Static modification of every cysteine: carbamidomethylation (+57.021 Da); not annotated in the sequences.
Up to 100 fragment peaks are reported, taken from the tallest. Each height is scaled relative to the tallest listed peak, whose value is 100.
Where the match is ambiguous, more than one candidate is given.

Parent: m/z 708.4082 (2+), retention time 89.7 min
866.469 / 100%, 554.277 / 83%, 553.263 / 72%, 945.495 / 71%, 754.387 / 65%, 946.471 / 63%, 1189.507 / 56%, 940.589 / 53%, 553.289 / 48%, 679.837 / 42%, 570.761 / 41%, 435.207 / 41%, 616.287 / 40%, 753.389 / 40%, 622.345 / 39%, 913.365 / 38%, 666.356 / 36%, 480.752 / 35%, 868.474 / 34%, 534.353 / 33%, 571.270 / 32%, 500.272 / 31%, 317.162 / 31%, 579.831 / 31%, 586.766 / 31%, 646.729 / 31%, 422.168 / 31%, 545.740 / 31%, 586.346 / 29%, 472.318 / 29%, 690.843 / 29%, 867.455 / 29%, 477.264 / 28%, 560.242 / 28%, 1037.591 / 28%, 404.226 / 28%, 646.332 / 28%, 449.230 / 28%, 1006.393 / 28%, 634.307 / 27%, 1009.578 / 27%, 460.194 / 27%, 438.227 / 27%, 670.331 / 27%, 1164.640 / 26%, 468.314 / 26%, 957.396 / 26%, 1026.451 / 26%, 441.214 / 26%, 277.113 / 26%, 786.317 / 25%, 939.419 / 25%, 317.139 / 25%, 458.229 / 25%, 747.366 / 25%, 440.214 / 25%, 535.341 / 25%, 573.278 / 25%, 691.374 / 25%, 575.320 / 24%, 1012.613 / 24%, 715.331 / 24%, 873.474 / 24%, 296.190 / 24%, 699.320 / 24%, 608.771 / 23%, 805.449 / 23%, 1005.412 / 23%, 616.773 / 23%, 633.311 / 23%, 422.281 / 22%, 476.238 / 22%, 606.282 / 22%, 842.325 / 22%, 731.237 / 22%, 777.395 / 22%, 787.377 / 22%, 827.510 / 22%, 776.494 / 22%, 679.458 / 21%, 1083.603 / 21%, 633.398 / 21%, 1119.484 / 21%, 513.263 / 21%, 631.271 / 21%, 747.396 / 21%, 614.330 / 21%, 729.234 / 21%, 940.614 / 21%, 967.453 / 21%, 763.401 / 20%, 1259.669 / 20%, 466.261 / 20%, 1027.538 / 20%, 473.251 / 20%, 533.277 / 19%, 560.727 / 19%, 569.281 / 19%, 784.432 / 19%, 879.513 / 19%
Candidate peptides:
  TSSSIPPIILLQF, 0.40
Assigned peaks: y2-NH3 at 277.113, b5-H2O at 458.229, b5 at 476.238, b6 at 573.278, y5 at 633.398, b7 at 670.331, y8 at 940.589, b10 at 1009.578

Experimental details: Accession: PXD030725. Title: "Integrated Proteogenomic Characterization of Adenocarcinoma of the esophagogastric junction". organism=Homo sapiens. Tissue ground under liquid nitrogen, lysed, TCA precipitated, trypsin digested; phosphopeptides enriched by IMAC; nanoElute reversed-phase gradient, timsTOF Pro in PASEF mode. The sample: material: esophagogastric junction tissue. For digestion, trypsin was used.